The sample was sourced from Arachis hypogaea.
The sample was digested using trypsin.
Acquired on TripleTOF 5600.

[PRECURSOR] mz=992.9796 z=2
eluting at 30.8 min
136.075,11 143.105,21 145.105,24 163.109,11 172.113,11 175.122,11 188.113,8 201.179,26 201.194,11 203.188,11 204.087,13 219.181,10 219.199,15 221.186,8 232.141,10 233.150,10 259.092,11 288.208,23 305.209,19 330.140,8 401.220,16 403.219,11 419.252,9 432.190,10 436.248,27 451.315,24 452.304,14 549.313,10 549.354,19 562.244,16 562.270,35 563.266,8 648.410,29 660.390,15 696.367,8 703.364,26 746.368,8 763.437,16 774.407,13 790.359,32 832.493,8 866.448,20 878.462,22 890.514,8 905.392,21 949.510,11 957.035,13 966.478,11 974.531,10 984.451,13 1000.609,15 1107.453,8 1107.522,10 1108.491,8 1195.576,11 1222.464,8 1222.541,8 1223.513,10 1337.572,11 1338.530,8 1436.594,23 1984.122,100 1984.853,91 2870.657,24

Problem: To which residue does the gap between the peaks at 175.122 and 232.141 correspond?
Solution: A residue mass of 57.021, that of glycine (G), matches the observed gap of 57.019.

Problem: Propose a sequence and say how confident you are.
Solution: {"[iTRAQ8plex]-MLVDDAMDIDNSEGR": "confident, 99%"}

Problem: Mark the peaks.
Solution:
790.359	y_7
648.410	b_3
436.248	b_1
1436.594	y_13
878.462	b_5
905.392	y_8
763.437	b_4
984.451	parent-NH3(2+)
1195.576	b_8
175.122	y_1
949.510	b_6
232.141	y_2
1107.453	y_10

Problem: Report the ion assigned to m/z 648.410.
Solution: The ion observed at m/z 648.410 is b_3. It represents the first 3 residues (MLV), charge 1+.

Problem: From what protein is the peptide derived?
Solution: DNA replication licensing factor MCM4 (Ahy_A03g016326, A0A445E2W4), residues 392 to 406 (other genes whose proteins hold it: 1).